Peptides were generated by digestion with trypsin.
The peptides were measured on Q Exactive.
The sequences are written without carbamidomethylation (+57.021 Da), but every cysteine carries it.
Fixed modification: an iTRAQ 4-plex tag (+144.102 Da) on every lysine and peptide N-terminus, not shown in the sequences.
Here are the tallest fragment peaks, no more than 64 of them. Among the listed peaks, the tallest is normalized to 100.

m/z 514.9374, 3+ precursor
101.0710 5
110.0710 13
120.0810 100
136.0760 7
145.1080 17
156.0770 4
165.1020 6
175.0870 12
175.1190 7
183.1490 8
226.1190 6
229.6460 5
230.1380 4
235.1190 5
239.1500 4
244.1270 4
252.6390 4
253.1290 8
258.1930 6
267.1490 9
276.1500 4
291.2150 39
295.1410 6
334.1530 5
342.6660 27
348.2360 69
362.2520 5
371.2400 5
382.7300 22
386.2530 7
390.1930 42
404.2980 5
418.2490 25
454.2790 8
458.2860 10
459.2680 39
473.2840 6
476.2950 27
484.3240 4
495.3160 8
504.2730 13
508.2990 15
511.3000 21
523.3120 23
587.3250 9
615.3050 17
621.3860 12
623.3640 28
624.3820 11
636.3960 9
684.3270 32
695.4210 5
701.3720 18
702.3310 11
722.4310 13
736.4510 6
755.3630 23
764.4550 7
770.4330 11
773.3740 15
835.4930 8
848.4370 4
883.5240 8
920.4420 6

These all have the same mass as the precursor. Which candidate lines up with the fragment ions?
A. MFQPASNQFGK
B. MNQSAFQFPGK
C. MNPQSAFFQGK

Answer: C

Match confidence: 99%
Labelled peaks: 101.0710 [imm. Q], 120.0810 [imm. F], 145.1080 [tag ion], 226.1190 [int. PQ], 230.1380 [y(3)-NH3++], 276.1500 [b(1)], 291.2150 [y(1)], 348.2360 [y(2)], 390.1930 [b(2)], 458.2860 [y(3)-H2O], 459.2680 [y(3)-NH3], 476.2950 [y(3)], 615.3050 [b(4)], 623.3640 [y(4)], 684.3270 [b(5)-H2O], 702.3310 [b(5)], 755.3630 [b(6)-H2O], 770.4330 [y(5)], 773.3740 [b(6)], 920.4420 [b(7)]